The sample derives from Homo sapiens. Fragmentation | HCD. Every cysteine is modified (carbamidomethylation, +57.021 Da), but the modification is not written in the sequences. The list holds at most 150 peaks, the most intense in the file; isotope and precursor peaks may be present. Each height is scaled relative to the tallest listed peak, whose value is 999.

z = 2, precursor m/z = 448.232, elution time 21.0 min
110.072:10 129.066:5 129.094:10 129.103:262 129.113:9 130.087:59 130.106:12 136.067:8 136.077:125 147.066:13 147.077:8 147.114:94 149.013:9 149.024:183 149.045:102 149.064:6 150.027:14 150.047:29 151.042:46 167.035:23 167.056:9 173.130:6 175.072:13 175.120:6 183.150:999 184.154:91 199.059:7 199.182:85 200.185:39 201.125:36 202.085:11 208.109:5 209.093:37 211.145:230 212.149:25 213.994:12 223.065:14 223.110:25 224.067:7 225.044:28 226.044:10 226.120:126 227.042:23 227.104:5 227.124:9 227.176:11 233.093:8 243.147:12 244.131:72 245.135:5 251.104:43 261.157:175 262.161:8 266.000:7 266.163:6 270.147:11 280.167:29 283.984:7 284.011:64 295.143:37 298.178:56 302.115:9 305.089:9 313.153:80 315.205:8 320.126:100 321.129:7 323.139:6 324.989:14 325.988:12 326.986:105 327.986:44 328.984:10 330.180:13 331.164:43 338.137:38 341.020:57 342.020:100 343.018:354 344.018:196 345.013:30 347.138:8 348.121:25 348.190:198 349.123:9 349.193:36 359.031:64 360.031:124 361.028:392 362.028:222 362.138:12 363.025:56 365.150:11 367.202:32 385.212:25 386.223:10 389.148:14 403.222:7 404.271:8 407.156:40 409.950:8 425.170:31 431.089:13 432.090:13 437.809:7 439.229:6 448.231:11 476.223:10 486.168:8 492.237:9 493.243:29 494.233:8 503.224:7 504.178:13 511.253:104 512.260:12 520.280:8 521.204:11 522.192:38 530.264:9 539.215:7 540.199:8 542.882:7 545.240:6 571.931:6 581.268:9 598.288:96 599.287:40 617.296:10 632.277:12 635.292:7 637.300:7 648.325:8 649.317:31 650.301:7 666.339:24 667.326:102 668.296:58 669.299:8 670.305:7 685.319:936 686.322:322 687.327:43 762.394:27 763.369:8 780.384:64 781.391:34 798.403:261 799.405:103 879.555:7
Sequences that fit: {"PLSSYSNK": "near certain, 99%"}
Calculated monoisotopic mass: 894.4447 Da
Backbone bonds with an ion: 7 of 7
From protein: TBC1 domain family member 5 (TBC1D5, Q92609)
Residues: 23-30
Species: Homo sapiens
Matched peaks:
183.150: a(2)
685.319: y(6)
686.322: y(6) isotope
129.103: y(1)-H2O
798.403: y(7)
211.145: b(2)
348.190: y(3)
261.157: y(2)
136.077: Y immonium
511.253: y(4)
799.405: y(7) isotope
320.126: internal SSY-H2O
598.288: y(5)
147.114: y(1)
184.154: a(2) isotope
244.131: y(2)-NH3
130.087: y(1)-NH3
668.296: y(6)-NH3
298.178: b(3)
251.104: internal SY
687.327: y(6) 2nd isotope
331.164: y(3)-NH3
599.287: y(5) isotope
338.137: internal SSY
201.125: internal LS
349.193: y(3) isotope
367.202: b(4)-H2O
425.170: internal SSYS
493.243: y(4)-H2O
280.167: b(3)-H2O
385.212: b(4)
223.110: internal SY-CO
212.149: b(2) isotope
175.072: internal SS
330.180: y(3)-H2O
243.147: y(2)-H2O
130.106: y(1)-H2O isotope
512.260: y(4) isotope
448.231: parent 2+
202.085: internal SN
365.150: internal YSN
617.296: b(6)-H2O
530.264: b(5)-H2O
262.161: y(2) isotope
669.299: y(6)-NH3 isotope
147.077: internal SS-CO
233.093: internal SY-H2O
347.138: internal YSN-H2O
321.129: internal SSY-H2O isotope
670.305: y(6)-NH3 2nd isotope
439.229: parent-H2O 2+
173.130: internal LS-CO
245.135: y(2)-NH3 isotope